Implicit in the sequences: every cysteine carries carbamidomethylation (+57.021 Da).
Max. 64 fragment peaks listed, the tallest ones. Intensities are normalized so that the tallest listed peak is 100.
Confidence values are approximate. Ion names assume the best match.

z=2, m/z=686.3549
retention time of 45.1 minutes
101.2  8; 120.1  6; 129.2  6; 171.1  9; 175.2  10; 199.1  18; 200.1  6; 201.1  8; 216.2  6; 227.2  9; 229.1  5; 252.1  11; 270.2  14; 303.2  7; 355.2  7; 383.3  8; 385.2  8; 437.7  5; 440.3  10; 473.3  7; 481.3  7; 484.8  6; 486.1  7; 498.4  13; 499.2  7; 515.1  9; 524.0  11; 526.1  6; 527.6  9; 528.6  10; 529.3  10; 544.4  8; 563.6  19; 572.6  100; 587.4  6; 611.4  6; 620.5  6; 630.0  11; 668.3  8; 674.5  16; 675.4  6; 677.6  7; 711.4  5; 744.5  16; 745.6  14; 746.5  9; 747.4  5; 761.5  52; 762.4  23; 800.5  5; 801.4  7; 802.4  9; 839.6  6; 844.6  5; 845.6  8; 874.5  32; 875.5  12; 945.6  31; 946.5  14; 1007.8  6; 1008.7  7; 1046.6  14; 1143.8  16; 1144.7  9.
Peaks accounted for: 175.2: y1 +R | 303.2: y2 +Q | 440.3: y3 +H | 587.4: y4 +F | 674.5: y5 +S | 761.5: y6 +S | 874.5: y7 +L | 437.7: y7 2+ | 945.6: y8 +A | 473.3: y8 2+ | 1046.6: y9 +T | 524.0: y9 2+ | 1143.8: y10 +P | 572.6: y10 2+ | 630.0: y11 2+ +D | 229.1: b2 +LD | 498.4: b5 +PTA | 611.4: b6 +L | 744.5: y6-NH3 | 515.1: y9-H2O 2+ | 481.3: b5-NH3 | 201.1: a2 | 677.6: parent-H2O 2+ | 120.1: Imm-F | 675.4: y5 iso1 | 762.4: y6 iso1 | 875.5: y7 iso1 | 946.5: y8 iso1 | 1144.7: y10 iso1
Ranked matches:
#1 LDPTALSSFHQR | near certain, 99%
Mods: none; Bond coverage: 11 of 11; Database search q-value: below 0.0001; Species: Toxoplasma gondii; Measured neutral mass: 1370.695 Da; Residues whose order the peaks leave open: none

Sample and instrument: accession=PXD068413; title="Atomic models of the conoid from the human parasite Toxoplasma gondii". The origin of the sample is Toxoplasma gondii. Enzyme used for proteolysis: trypsin. MS/MS acquired on Orbitrap Eclipse. Fragment masses are of low resolution, good to about 0.5 m/z.